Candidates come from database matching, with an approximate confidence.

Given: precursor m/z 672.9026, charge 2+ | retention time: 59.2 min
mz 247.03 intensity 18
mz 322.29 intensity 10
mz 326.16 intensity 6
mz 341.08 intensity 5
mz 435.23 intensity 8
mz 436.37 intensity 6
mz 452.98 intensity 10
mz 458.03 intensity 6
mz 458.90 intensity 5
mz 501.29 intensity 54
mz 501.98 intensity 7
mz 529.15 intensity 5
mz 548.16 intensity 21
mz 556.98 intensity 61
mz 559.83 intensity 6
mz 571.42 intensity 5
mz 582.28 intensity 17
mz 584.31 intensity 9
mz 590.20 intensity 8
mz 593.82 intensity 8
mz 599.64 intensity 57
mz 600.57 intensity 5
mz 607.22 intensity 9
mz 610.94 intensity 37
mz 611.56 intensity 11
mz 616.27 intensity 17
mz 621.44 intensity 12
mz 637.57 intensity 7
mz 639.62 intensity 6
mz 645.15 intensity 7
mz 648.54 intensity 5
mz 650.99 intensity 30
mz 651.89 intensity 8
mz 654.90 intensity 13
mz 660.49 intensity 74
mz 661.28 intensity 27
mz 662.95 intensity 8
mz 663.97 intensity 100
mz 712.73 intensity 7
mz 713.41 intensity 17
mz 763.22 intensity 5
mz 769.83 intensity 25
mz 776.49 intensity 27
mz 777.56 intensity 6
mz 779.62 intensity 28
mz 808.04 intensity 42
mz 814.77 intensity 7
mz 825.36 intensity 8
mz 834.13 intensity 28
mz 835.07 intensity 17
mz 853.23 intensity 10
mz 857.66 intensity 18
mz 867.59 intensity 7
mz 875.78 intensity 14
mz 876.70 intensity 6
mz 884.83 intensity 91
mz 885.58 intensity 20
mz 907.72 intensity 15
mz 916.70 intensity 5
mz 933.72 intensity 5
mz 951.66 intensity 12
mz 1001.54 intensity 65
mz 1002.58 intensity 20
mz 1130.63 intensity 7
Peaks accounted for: y(2) (322.29) | b(3)-H2O (326.16) | y(3) (435.23) | y(7)(2+) (452.98) | y(8)(2+) (501.29) | y(4) (548.16) | y(9)-H2O(2+) (556.98) | y(10)(2+) (616.27) | precursor-H2O(2+) (663.97) | y(6) (776.49) | y(6) iso1 (777.56) | y(8) (1001.54) | y(8) iso1 (1002.58) | y(9) (1130.63)
Matches:
* LTEPKDLLIFR (99%)
Intensity explained: 34%; Bonds covered: 8 of 10; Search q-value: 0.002; Taxon: Homo sapiens; Neutral mass: 1343.791 Da

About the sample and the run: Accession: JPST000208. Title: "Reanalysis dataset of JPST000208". Organism of origin: Homo sapiens. The sample: material: cultured cells; health: colorectal cancer; mixed cell lines: SW480 (non-metastatic) and SW620 (metastatic). The digest was prepared with trypsin. These spectra were measured on LTQ Orbitrap Velos. Low-resolution MS/MS; allow 0.5 m/z on fragment masses.